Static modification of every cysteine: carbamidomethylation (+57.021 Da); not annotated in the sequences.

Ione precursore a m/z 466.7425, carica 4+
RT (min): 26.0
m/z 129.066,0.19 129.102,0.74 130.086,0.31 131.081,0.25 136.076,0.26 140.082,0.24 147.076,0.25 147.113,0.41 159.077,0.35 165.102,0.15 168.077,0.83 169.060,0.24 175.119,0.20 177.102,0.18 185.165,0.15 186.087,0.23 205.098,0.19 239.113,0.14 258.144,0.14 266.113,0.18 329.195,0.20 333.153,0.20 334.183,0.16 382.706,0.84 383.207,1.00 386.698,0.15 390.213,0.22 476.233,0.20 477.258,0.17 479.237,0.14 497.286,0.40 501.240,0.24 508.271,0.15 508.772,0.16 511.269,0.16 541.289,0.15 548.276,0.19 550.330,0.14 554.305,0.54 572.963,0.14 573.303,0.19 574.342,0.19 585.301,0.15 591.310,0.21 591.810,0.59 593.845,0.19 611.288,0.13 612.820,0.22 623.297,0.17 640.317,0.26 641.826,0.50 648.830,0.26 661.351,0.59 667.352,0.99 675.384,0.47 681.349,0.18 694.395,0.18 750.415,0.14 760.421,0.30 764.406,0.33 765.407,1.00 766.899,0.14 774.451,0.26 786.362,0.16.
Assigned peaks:
- 129.102: y1-H2O
- 130.086: y1-NH3
- 147.113: y1
- 177.102: a2
- 205.098: b2
- 258.144: y2-H2O
- 333.153: b3
- 476.233: y4
- 508.772: y10++
- 511.269: y15+++
- 572.963: y17+++
- 573.303: y17+++ M+1
- 612.820: y12++
- 623.297: b6-NH3
- 640.317: b6
- 661.351: y6
- 681.349: y13++
- 760.421: y7
Call: FGQGIHHAAGQVGKEAEK (prob. 0.99)
Modified residues: none; Calculated monoisotopic mass: 1862.9387 Da; Explained intensity: 25%; Stretches of unproven order: G4-I5, H7-A8, A9-Q11, G13-K14, E15-E17

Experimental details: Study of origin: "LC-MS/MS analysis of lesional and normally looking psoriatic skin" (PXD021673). Origin (species): Homo sapiens. Proteolysis was carried out with trypsin. The measurements used Q Exactive as the mass spectrometer and HCD for fragmentation.